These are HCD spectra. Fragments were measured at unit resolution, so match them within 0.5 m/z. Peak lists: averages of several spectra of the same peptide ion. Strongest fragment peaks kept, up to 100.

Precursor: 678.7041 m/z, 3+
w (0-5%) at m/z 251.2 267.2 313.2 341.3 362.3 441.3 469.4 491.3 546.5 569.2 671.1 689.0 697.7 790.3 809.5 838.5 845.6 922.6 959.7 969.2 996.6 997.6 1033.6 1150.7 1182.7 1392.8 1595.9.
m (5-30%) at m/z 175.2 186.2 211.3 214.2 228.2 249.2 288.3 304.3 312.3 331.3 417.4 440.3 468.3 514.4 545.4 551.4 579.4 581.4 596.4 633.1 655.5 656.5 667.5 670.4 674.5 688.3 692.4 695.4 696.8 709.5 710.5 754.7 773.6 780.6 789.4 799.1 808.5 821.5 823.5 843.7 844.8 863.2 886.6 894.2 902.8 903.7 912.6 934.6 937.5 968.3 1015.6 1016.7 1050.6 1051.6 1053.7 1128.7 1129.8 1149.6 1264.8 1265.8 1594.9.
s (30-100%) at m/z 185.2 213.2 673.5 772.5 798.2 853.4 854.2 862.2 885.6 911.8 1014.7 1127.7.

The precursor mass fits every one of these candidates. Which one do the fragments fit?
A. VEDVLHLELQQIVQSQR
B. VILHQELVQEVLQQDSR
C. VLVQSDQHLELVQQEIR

C: VLVQSDQHLELVQQEIR. b and y ion matches: 7 for A, 9 for B and 24 for C.

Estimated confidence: 99%
Peaks accounted for: y1 at 175.2; a2 at 185.2; b2 at 213.2; y2 at 288.3; b3 at 312.3; y3 at 417.4; b4 at 440.3; y4 at 545.4; y4 M+1 at 546.5; y10^2 at 633.1; y5-H2O at 655.5; y5-NH3 at 656.5; y5 at 673.5; y5 M+1 at 674.5; y11^2 at 696.8; y6 at 772.5; y6 M+1 at 773.6; y13^2 at 798.2; y14^2 at 862.2; y7 at 885.6; y7 M+1 at 886.6; y15^2 at 911.8; y16^2 at 968.3; y8-H2O at 996.6; y8-NH3 at 997.6; y8 at 1014.7; y8 M+1 at 1015.6; y9 at 1127.7; y9 M+1 at 1128.7; b10 at 1149.6; b10 M+1 at 1150.7; y10 at 1264.8; y10 M+1 at 1265.8; y11 at 1392.8; y13 at 1594.9; y13 M+1 at 1595.9